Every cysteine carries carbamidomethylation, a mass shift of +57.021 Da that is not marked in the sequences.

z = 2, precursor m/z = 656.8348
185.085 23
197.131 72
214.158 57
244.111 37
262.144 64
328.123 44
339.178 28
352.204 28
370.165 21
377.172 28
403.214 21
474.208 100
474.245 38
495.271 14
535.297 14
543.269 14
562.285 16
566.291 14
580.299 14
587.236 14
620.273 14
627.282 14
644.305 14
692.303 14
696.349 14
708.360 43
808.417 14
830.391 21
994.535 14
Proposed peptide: QIQLDAGIPN(deam)DK
Conf.: low, 40%
Could also be: another sequence or form, low, 60%
Neutral mass: 1311.655 Da
Peak annotations: 262.144 y2, 377.172 y3, 474.208 y4, 644.305 y6, 830.391 y8, 627.282 y6-NH3, 352.204 b3-H2O, 580.299 b5-H2O, 708.360 b7-H2O, 214.158 a2

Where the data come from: Proteolysis was carried out with trypsin.